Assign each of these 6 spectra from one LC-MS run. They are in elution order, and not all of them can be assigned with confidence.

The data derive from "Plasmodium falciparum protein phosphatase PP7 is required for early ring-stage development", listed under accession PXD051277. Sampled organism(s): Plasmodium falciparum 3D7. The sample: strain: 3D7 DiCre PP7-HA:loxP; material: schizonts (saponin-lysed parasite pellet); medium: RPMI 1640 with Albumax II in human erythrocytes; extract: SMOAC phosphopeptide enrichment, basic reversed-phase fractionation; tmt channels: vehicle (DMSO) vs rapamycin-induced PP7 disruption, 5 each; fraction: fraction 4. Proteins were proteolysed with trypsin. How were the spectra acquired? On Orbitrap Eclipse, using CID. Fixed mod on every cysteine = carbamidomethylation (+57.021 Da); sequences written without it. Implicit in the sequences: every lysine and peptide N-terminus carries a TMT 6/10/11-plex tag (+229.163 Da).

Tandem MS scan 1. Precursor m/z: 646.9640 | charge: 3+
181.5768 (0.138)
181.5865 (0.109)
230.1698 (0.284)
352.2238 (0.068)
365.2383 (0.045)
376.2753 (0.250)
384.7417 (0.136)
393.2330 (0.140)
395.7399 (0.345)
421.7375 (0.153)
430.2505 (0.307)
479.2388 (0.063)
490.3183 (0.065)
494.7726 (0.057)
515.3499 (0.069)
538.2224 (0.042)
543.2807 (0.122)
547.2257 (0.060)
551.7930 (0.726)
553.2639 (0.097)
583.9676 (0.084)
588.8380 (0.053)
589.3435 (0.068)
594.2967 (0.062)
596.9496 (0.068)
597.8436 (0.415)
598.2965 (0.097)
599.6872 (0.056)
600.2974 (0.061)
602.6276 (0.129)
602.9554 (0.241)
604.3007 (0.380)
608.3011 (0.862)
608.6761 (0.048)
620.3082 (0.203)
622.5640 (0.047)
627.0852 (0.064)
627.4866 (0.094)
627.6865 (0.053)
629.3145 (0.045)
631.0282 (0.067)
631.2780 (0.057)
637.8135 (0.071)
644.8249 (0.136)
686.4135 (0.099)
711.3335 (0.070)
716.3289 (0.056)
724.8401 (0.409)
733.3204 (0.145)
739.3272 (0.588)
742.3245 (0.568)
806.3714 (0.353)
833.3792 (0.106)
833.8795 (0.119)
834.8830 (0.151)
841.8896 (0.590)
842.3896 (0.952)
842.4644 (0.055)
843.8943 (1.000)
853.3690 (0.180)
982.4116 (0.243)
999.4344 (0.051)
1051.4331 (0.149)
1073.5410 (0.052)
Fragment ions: y1 = 376.28, y4^2+ = 352.22, y5^2+ = 395.74, y6^2+ = 479.24, b1 = 393.23, b2 = 553.26, b4 = 739.33, b5 = 853.37, b6 = 982.41, y2-NH3 = 515.35, y4-NH3 = 686.41, y6-H3PO4^2+ = 430.25, y7-H3PO4^2+ = 494.77, y8-H3PO4^2+ = 551.79, y10-H3PO4^2+ = 644.82, y11-H3PO4^2+ = 724.84, b7-H3PO4 = 1051.43, b11-H3PO4^2+ = 733.32, a1 = 365.24, a4 = 711.33, intact tag = 230.17
Peptide candidates:
#1 YCGENES(ph)SGNRK [0.90]
#2 YCGENESS(ph)GNRK [0.10]
Positional isomers that this scan does not fully resolve.
Molecular formula: C70[13C]8H126N21[15N]2O30PS; Explained intensity: 35%; From protein: Uncharacterized protein (PF3D7_0314900, O97264)

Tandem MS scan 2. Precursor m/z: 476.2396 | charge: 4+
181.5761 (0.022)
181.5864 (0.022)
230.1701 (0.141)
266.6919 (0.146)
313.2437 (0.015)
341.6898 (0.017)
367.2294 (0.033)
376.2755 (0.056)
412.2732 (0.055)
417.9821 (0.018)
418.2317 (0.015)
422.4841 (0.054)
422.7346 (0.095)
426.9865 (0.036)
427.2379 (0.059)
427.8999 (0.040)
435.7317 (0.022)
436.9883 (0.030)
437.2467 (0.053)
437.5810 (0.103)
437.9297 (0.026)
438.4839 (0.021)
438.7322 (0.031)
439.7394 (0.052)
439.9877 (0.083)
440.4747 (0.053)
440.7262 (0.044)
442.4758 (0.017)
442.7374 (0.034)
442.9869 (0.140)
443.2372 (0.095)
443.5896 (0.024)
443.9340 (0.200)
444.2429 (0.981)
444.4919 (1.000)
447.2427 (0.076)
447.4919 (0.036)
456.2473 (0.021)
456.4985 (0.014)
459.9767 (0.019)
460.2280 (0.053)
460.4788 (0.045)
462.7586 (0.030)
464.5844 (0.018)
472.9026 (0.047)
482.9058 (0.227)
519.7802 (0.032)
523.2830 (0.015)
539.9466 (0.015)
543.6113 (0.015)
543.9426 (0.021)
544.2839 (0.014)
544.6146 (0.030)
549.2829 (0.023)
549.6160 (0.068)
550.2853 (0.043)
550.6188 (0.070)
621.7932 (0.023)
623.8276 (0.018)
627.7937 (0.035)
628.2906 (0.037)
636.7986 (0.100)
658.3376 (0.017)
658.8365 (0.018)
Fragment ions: y1 = 376.28, y2^2+ = 266.69, y5^2+ = 462.76, y6^2+ = 519.78, y8^3+ = 427.90, b1 = 367.23, b3-H3PO4 = 523.28, b9-H3PO4^2+ = 636.80, intact tag = 230.17
Peptide candidates:
#1 HS(ph)SSRNNYDRK [0.45]
#2 HSS(ph)SRNNYDRK [0.25]
#3 HSSS(ph)RNNYDRK [0.20]
Positional isomers that this scan does not fully resolve.
From protein: RNA-binding protein, putative (PF3D7_1110400, Q8IIQ7)

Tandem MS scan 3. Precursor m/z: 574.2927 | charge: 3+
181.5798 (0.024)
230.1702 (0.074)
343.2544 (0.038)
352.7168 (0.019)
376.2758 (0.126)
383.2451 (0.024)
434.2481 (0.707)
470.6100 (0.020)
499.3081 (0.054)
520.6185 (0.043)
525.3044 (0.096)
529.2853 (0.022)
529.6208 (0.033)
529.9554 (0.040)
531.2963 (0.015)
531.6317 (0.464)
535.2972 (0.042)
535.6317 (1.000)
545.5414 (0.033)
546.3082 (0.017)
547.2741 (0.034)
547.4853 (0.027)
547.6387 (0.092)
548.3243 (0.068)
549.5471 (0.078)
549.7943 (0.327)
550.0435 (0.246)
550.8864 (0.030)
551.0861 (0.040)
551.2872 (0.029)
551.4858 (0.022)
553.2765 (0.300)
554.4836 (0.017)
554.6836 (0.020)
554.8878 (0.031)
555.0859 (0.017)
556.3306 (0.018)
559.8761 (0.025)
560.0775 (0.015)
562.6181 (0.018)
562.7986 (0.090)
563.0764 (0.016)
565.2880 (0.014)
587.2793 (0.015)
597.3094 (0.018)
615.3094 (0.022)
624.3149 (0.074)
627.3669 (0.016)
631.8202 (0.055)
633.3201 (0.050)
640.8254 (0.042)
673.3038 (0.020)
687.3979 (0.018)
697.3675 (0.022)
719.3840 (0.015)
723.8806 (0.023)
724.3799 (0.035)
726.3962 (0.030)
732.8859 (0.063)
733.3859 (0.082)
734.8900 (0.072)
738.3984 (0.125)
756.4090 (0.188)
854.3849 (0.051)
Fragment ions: y1 = 376.28, y3 = 548.32, y4^2+ = 352.72, y5^2+ = 434.25, y7^2+ = 562.80, b1 = 343.25, b5 = 854.38, b7^2+ = 587.28, b9^2+ = 673.30, y3-NH3 = 531.30, y4-NH3 = 687.40, y8-H3PO4^2+ = 597.31, y9-H3PO4^2+ = 640.83, b3-H3PO4 = 499.31, b4-H3PO4 = 627.37, b5-H3PO4 = 756.41, b9-H3PO4^2+ = 624.31, intact tag = 230.17
Peptide candidates:
#1 ISS(ph)QEYRGDK [0.90]
#2 IS(ph)SQEYRGDK [0.05]
Positional isomers that this scan does not fully resolve.
Molecular formula: C65[13C]8H120N17[15N]2O26P; Explained intensity: 30%; From protein: Uncharacterized protein (PF3D7_0706500, C0H4L6)

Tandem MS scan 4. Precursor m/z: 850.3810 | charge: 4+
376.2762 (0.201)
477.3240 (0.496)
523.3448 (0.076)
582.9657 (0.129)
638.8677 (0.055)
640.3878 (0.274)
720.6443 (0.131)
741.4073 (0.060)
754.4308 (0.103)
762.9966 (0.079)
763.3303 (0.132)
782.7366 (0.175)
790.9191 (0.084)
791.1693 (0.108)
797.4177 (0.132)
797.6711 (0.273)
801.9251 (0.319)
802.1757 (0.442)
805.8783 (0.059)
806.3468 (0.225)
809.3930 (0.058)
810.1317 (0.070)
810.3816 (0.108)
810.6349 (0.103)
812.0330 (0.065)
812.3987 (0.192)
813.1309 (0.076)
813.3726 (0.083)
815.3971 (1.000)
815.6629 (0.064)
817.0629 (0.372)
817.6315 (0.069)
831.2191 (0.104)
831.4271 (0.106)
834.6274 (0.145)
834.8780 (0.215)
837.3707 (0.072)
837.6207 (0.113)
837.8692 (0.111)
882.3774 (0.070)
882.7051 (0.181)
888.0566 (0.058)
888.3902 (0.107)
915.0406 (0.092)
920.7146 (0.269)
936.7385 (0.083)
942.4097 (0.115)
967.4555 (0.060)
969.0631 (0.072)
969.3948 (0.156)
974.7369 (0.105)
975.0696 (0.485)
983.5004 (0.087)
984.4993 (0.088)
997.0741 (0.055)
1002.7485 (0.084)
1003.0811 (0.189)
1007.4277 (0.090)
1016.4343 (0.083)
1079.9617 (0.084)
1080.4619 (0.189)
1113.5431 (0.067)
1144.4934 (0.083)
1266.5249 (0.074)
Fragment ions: y1 = 376.28, y2 = 477.32, y3 = 640.39, y4 = 754.43, y6 = 983.50, b16^2+ = 1079.96, b17^3+ = 763.00, b22^3+ = 974.74, b15-NH3^2+ = 1007.43, b17^3+ M+1 = 763.33, y6 M+1 = 984.50, b16^2+ M+1 = 1080.46
Peptide candidates:
#1 STHS(ph)HQSDHQNDFSLQQEDNNYTK [0.25]
#2 STHSHQSDHQNDFS(ph)LQQEDNNYTK [0.25]
#3 S(ph)THSHQSDHQNDFSLQQEDNNYTK [0.15]
#4 STHSHQS(ph)DHQNDFSLQQEDNNYTK [0.15]
#5 anything else [0.20]
Positional isomers that this scan does not fully resolve.

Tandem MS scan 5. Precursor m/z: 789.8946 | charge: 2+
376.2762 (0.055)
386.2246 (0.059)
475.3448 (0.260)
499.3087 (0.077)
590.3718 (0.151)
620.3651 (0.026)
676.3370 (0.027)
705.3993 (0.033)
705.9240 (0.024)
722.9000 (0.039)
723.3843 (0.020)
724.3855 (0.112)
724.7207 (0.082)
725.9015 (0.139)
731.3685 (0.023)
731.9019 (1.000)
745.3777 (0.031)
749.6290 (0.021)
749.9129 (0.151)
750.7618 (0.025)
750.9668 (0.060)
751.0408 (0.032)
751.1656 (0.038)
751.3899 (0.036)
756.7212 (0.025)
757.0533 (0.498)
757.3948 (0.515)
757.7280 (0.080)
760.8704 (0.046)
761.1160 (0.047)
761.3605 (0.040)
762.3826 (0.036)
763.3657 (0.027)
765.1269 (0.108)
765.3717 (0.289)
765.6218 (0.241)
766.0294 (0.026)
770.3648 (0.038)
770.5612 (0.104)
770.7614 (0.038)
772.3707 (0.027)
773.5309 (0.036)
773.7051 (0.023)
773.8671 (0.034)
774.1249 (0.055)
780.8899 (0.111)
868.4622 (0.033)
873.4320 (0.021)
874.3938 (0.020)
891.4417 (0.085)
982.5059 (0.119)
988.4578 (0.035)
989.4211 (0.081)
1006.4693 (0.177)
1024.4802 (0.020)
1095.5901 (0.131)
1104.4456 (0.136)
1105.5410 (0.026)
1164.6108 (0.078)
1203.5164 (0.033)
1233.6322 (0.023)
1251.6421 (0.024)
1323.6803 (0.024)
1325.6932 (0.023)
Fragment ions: y1 = 376.28, y2 = 475.34, y3 = 590.37, y4 = 705.40, y5 = 868.46, y6 = 982.51, y7 = 1095.59, b5 = 874.39, b6 = 989.42, b7 = 1104.45, b8 = 1203.52, y8-H3PO4 = 1164.61, b2-H3PO4 = 386.22, b3-H3PO4 = 499.31, b6-H3PO4 = 891.44, b7-H3PO4 = 1006.47, b8-H3PO4 = 1105.54, precursor-H2O^2+ = 780.89
Peptide candidates:
#1 SS(ph)INYDDVK [0.85]
#2 S(ph)SINYDDVK [0.15]
Positional isomers that this scan does not fully resolve.
Molecular formula: C60[13C]8H110N13[15N]2O25P; Explained intensity: 27%; From protein: Protein serine/threonine kinase-1 (PF3D7_1445400, Q8IL19)

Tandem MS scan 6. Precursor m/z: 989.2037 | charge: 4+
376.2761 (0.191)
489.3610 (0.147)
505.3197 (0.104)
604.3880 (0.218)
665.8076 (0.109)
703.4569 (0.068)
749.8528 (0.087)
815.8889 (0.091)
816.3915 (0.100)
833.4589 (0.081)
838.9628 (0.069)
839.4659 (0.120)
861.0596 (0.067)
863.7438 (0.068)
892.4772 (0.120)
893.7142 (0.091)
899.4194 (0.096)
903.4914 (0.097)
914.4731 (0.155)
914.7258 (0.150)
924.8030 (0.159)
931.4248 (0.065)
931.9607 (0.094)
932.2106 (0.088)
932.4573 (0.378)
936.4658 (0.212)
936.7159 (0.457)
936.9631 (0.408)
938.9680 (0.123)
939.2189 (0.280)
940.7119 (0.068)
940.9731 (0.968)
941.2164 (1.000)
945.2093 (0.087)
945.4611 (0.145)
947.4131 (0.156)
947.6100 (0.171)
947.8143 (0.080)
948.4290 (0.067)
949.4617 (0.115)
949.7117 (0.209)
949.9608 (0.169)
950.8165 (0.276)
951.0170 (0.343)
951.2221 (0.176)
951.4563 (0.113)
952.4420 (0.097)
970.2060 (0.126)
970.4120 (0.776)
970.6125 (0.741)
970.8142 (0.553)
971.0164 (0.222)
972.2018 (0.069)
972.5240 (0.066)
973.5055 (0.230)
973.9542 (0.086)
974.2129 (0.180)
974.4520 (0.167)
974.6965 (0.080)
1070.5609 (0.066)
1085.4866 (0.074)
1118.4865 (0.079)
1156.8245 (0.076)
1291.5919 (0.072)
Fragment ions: y1 = 376.28, y2 = 489.36, y3 = 604.39, y5 = 833.46, b14^2+ = 971.02
Peptide candidates:
#1 LIDSVYEERDIIQHNT(ph)NDDNS(ph)LM(ox)NDDIK [0.20]
#2 LIDS(ph)VY(ph)EERDIIQHNTNDDNSLM(ox)NDDIK [0.10]
#3 LIDS(ph)VYEERDIIQHNTNDDNS(ph)LM(ox)NDDIK [0.10]
#4 LIDS(ph)VYEERDIIQHNT(ph)NDDNSLM(ox)NDDIK [0.10]
#5 anything else [0.50]
Positional isomers that this scan does not fully resolve.